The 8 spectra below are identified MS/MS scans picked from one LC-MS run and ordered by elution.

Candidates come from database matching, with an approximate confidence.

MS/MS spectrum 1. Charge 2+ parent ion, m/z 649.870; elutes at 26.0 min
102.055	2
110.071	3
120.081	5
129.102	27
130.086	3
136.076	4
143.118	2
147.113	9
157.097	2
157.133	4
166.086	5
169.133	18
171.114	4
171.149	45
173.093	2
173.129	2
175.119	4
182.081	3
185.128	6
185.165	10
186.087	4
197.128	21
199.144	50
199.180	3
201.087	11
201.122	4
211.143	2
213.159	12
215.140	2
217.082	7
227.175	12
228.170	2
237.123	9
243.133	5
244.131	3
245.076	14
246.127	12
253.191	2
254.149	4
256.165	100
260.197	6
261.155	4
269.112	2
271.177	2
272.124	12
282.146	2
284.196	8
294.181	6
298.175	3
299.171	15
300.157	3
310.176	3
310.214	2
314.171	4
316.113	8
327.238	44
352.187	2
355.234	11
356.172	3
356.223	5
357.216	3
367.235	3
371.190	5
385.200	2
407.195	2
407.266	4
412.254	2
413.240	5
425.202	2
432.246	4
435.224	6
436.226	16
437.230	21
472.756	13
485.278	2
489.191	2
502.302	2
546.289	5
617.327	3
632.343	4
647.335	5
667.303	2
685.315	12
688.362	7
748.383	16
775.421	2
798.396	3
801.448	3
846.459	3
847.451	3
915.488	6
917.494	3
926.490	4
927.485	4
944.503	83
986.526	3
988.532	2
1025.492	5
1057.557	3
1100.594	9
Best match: VVGVPVTTNGDLK
Chance of being right: 0.99
Elemental formula: C57H99N15O19 | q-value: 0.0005
Interpreted peaks: 129.102 -> y1-H2O | 130.086 -> y1-NH3 | 147.113 -> y1 | 157.097 -> internal VG | 169.133 -> internal VP-CO | 171.149 -> a2 | 173.129 -> internal VT-CO | 197.128 -> internal VP | 199.144 -> b2 | 201.122 -> internal VT | 228.170 -> a3 | 254.149 -> internal GVP | 256.165 -> b3 | 260.197 -> y2 | 298.175 -> internal PVT | 327.238 -> a4 | 355.234 -> b4 | 357.216 -> y3-H2O | 432.246 -> y4 | 472.756 -> y9++ | 546.289 -> y5 | 647.335 -> y6 | 748.383 -> y7 | 847.451 -> y8 | 926.490 -> y9-H2O | 927.485 -> y9-NH3 | 944.503 -> y9 | 1100.594 -> y11

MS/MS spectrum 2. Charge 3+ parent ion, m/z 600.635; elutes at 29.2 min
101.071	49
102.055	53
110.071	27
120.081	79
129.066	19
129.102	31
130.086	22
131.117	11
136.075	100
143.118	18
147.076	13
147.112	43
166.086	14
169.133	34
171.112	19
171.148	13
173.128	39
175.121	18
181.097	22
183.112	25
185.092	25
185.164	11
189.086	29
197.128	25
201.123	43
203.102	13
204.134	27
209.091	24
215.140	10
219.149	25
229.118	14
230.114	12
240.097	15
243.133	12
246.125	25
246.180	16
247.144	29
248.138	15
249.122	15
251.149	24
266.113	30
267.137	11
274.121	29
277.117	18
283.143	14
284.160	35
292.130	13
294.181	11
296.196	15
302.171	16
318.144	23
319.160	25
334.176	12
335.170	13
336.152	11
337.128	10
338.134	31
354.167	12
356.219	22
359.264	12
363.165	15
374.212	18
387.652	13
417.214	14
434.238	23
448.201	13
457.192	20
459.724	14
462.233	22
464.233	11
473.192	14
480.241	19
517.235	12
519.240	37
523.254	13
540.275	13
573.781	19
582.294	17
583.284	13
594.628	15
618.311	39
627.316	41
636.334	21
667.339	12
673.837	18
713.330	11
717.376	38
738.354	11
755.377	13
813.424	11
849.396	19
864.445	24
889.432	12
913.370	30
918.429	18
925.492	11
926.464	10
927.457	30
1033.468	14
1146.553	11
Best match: QPEVSILDYQSQQHK
Chance of being right: 0.99
Elemental formula: C78H122N22O27 | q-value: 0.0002
Interpreted peaks: 101.071 -> a1 | 102.055 -> imm(E) | 110.071 -> imm(H) | 129.102 -> y1-H2O | 130.086 -> y1-NH3 | 136.075 -> imm(Y) | 147.112 -> y1 | 209.091 -> b2-NH3 | 338.134 -> b3-NH3 | 459.724 -> y7++ | 517.235 -> y8++ | 523.254 -> b5-H2O | 573.781 -> y9++ | 594.628 -> precursor-H2O+++ | 627.316 -> y5 | 636.334 -> b6-H2O | 673.837 -> y11++ | 738.354 -> y6-NH3 | 755.377 -> y6 | 864.445 -> b8-H2O | 1033.468 -> y8 | 1146.553 -> y9
Probable second peptide in the scan: TTVITQGADPVVVAEDGK, 3+, precursor 600.65. Ions: 203.102 -> b2 | 204.134 -> y2 | 302.171 -> b3 | 319.160 -> y3 | 448.201 -> y4 | 519.240 -> y5 | 618.311 -> y6 | 717.376 -> y7

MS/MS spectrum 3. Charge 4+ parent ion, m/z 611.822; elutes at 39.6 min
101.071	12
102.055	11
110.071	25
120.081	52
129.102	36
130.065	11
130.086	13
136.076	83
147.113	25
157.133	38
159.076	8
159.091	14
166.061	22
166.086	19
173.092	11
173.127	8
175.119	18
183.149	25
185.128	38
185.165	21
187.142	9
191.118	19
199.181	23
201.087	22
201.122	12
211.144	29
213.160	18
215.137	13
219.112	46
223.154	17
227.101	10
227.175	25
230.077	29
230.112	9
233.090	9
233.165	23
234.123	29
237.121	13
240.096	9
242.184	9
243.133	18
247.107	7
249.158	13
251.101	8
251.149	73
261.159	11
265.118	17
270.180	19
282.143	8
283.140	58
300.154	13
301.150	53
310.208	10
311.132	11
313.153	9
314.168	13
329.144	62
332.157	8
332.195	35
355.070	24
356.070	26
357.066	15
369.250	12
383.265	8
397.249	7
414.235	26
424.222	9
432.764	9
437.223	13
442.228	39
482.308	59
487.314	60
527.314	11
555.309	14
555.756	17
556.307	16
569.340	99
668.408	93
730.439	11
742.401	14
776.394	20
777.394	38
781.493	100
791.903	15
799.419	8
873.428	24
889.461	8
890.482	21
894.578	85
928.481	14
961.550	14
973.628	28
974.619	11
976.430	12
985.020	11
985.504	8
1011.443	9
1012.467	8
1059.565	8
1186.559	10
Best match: IAEYLEQNPQHWAPVHSVVVK
Chance of being right: 0.90
Elemental formula: C113H170N30O31 | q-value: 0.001
Interpreted peaks: 101.071 -> imm(Q) | 102.055 -> imm(E) | 110.071 -> imm(H) | 129.102 -> y1-H2O | 130.086 -> y1-NH3 | 136.076 -> imm(Y) | 147.113 -> y1 | 157.133 -> a2 | 159.091 -> imm(W) | 173.127 -> y3++ | 185.128 -> b2 | 314.168 -> b3 | 432.764 -> y8++ | 668.408 -> y6 | 742.401 -> y13++ | 799.419 -> y14++ | 1186.559 -> b10
Probable second peptide in the scan: GDGVILVSPPLR, 2+, precursor 611.86. Ions: 175.119 -> y1 | 230.077 -> b3 | 329.144 -> b4 | 442.228 -> b5 | 555.309 -> b6

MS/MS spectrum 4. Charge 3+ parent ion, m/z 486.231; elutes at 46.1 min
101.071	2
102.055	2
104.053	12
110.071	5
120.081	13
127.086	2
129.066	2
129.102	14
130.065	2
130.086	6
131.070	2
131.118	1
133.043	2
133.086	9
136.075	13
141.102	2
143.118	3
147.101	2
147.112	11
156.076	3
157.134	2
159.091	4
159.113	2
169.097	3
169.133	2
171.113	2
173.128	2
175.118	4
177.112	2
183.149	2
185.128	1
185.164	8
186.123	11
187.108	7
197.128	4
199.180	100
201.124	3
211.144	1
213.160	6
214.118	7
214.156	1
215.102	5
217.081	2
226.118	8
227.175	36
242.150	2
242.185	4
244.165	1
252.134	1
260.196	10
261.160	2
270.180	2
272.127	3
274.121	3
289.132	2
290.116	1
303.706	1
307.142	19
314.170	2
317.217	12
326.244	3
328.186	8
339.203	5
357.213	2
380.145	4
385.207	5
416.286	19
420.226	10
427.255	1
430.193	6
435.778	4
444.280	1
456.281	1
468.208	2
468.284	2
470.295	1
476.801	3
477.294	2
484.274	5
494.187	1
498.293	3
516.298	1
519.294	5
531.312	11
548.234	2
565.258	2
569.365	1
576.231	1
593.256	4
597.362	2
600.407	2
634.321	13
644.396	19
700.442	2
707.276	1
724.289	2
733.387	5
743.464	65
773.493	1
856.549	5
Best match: NVTDYMVDVIC[Carbamidomethyl]K
Chance of being right: 0.99
Elemental formula: C62H101N15O21S2 | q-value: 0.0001 | Species: Arabidopsis thaliana
Interpreted peaks: 104.053 -> imm(M) | 129.102 -> y1-H2O | 130.086 -> y1-NH3 | 133.043 -> imm(C(cam)) | 136.075 -> imm(Y) | 147.112 -> y1 | 186.123 -> a2 | 214.118 -> b2 | 289.132 -> y2-H2O | 290.116 -> y2-NH3 | 307.142 -> y2 | 314.170 -> internal VDV | 328.186 -> internal DVI | 380.145 -> internal TDY | 420.226 -> y3 | 427.255 -> internal VDVI | 430.193 -> b4 | 519.294 -> y4 | 565.258 -> a5 | 576.231 -> b5-NH3 | 593.256 -> b5 | 634.321 -> y5 | 724.289 -> b6 | 733.387 -> y6

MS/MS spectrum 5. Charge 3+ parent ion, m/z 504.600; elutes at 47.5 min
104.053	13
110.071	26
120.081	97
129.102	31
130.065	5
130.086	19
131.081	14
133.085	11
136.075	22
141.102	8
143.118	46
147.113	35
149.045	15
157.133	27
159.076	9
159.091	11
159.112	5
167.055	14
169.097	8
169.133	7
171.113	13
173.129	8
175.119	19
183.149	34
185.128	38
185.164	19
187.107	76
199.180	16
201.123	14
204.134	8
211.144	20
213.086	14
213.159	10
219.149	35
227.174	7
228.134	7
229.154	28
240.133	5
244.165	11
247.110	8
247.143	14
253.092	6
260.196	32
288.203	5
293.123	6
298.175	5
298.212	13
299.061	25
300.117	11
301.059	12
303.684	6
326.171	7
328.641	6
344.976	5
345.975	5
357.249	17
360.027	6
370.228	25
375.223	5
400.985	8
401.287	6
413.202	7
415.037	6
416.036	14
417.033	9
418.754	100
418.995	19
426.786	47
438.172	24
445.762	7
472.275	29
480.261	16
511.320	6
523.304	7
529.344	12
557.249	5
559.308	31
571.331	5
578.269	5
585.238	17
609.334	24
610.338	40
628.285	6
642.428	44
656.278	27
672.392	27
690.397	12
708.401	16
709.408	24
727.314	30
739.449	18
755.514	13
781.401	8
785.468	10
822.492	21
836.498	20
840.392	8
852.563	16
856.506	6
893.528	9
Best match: HDNAFAALLSPDIK
Chance of being right: 0.99
Elemental formula: C68H106N18O21 | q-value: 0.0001
Interpreted peaks: 110.071 -> imm(H) | 120.081 -> imm(F) | 129.102 -> y1-H2O | 130.086 -> y1-NH3 | 147.113 -> y1 | 253.092 -> b2 | 260.196 -> y2 | 293.123 -> b5++ | 298.175 -> internal LSP | 298.212 -> internal ALL | 300.117 -> internal SPD | 326.171 -> internal PDI | 328.641 -> b6++ | 375.223 -> y3 | 413.202 -> internal LSPD | 438.172 -> b4 | 472.275 -> y4 | 557.249 -> a5 | 559.308 -> y5 | 585.238 -> b5 | 628.285 -> a6 | 656.278 -> b6 | 672.392 -> y6 | 727.314 -> b7 | 785.468 -> y7 | 840.392 -> b8 | 856.506 -> y8

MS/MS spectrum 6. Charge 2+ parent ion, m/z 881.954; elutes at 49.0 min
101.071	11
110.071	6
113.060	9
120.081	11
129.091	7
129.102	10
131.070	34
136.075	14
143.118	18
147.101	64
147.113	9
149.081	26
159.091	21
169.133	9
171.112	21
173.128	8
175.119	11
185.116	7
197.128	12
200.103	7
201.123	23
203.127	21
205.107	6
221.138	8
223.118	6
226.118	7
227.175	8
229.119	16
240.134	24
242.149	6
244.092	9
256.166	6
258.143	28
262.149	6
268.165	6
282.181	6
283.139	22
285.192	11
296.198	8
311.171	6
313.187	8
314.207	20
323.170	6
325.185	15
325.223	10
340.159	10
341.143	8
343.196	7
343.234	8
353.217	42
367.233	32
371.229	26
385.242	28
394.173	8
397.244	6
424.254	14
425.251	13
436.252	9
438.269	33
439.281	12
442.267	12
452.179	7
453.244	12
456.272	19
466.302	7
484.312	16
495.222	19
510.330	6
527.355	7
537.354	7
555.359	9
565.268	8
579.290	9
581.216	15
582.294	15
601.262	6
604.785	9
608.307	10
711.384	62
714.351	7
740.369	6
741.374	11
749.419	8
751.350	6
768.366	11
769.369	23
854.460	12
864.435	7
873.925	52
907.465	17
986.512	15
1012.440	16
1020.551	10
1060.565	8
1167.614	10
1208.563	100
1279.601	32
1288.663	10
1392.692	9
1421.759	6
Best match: AVSLLAPVMGSEITC[Carbamidomethyl]SK
Chance of being right: 0.99
Elemental formula: C75H131N19O25S2 | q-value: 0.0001
Interpreted peaks: 129.102 -> y1-H2O | 143.118 -> a2 | 147.113 -> y1 | 171.112 -> b2 | 240.134 -> b3-H2O | 258.143 -> b3 | 268.165 -> internal APV | 282.181 -> internal LAP | 296.198 -> internal SLL-H2O | 314.207 -> internal SLL | 343.234 -> a4 | 353.217 -> b4-H2O | 371.229 -> b4 | 385.242 -> internal SLLA | 394.173 -> y3 | 466.302 -> b5-H2O | 484.312 -> b5 | 495.222 -> y4 | 601.262 -> internal PVMGSE | 604.785 -> y11++ | 608.307 -> y5 | 1012.440 -> y9 | 1208.563 -> y11 | 1279.601 -> y12 | 1392.692 -> y13

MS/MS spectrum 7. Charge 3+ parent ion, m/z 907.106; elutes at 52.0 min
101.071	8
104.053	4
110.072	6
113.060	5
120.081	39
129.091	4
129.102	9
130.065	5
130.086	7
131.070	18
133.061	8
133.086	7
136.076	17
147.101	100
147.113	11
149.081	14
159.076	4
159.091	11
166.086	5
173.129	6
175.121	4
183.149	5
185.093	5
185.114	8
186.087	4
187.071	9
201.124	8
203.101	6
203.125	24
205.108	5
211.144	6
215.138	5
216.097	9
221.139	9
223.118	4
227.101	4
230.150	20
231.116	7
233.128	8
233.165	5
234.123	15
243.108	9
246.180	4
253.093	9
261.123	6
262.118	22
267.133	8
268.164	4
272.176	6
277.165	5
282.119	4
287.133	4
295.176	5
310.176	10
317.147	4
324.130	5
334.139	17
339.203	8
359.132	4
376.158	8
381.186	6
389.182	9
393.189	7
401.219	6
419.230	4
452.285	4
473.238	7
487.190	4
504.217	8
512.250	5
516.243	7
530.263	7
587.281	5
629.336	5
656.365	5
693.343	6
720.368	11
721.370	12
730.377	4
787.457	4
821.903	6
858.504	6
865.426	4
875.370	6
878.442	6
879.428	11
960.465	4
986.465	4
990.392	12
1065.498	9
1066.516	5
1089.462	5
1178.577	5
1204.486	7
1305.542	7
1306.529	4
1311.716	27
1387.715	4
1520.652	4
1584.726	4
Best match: EGFITVTPLGALSQTDVDC[Carbamidomethyl]QNYYK
Chance of being right: 0.99
Elemental formula: C120H183N29O41S | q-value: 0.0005
Interpreted peaks: 101.071 -> imm(Q) | 120.081 -> imm(F) | 129.102 -> y1-H2O | 130.086 -> y1-NH3 | 136.076 -> imm(Y) | 147.113 -> y1 | 159.076 -> a2 | 187.071 -> b2 | 268.164 -> internal PLG | 310.176 -> y2 | 317.147 -> internal SQT | 334.139 -> b3 | 339.203 -> internal PLGA | 419.230 -> internal GFIT | 452.285 -> internal PLGAL | 473.238 -> y3 | 487.190 -> y7-NH3++ | 530.263 -> b5-H2O | 587.281 -> y4 | 629.336 -> b6-H2O | 730.377 -> b7-H2O | 875.370 -> y6 | 986.465 -> y17++ | 990.392 -> y7 | 1089.462 -> y8 | 1204.486 -> y9 | 1305.542 -> y10

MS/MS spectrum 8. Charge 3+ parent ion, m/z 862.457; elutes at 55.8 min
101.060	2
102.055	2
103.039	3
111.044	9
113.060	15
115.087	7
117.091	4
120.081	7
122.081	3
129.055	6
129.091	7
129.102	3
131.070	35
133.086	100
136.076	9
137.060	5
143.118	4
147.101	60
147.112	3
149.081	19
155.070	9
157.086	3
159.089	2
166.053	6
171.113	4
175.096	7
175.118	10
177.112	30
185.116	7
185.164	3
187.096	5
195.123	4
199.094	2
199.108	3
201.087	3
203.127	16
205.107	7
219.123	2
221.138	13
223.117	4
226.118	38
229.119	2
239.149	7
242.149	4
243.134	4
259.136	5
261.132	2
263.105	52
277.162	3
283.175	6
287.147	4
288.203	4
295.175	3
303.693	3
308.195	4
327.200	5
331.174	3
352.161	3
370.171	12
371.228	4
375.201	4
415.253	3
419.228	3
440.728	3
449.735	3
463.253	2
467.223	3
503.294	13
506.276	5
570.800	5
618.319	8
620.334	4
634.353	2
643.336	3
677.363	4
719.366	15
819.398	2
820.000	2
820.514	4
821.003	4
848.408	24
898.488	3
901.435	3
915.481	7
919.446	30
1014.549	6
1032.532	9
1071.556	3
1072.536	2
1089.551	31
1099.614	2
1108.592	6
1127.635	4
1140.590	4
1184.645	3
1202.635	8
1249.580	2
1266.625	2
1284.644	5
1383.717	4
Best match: GSPQPPLTTYLEVIGIAETDNTIR
Chance of being right: 0.99
Elemental formula: C114H185N29O39 | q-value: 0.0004 | Species: Arabidopsis thaliana
Interpreted peaks: 102.055 -> imm(E) | 136.076 -> imm(Y) | 175.118 -> y1 | 242.149 -> internal GIA | 288.203 -> y2 | 308.195 -> internal PPL | 352.161 -> b4-H2O | 370.171 -> b4 | 467.223 -> b5 | 503.294 -> y4 | 618.319 -> y5 | 634.353 -> internal PQPPLT | 677.363 -> b7 | 719.366 -> y6 | 848.408 -> y7 | 901.435 -> y8-H2O | 919.446 -> y8 | 1032.532 -> y9 | 1089.551 -> y10 | 1108.592 -> y20++ | 1202.635 -> y11 | 1266.625 -> b12-H2O | 1284.644 -> b12 | 1383.717 -> b13

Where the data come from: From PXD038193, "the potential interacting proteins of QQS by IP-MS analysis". Material from Arabidopsis thaliana was analysed. Experimental condition: material: anthers; time: flower stage 12-15; genotype: wild type; extract: anti-FLAG immunoprecipitation. Digestion protease: trypsin. Instrument = LTQ; fragmentation = HCD.